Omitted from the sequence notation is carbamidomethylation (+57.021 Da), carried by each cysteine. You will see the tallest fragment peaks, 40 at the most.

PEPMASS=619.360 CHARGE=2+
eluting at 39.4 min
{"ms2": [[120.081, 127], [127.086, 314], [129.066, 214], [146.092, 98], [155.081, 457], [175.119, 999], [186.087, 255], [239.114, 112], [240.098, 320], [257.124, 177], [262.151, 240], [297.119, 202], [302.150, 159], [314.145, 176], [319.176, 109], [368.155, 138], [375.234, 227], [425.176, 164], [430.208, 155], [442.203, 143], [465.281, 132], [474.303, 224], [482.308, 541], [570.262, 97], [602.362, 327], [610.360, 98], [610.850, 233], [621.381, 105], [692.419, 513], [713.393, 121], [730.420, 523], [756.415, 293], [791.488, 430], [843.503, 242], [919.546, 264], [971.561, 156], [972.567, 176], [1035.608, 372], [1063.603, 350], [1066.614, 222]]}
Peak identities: y1 +R at 175.119; y4 +PPI at 482.308; b2 +GP at 155.081; b3 +F at 302.150; b4 +Q at 430.208; b7 +VAR at 756.415; b10 +PPI at 1063.603; y4-NH3 at 465.281; y5-NH3 at 621.381; y6-NH3 at 692.419; y7-NH3 at 791.488; y8-NH3 at 919.546; y9-NH3 at 1066.614; a2 at 127.086; a10 at 1035.608; precursor-H2O^2 at 610.360; precursor-NH3^2 at 610.850; F immonium at 120.081
Shortlist:
#1 GPFQVARPPIR (possible, 50%)
#2 GPFQVARPPLR (possible, 50%)
Measured neutral mass: 1236.705 Da
Probable second peptide in the scan: QQQGQQGQQLQQVISR [z=3] - b2 at 257.124; y2 at 262.151; y3 at 375.234; b4 at 442.203; y4 at 474.303; b5 at 570.262; y5 at 602.362; y6 at 730.420; y7 at 843.503; y8 at 971.561

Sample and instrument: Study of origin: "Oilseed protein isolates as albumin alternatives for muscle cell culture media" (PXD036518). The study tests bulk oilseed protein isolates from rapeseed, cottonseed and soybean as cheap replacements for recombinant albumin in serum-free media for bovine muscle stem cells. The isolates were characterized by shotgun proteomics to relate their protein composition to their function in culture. Digest: trypsin. Data were collected with HCD fragmentation on Orbitrap Exploris 480.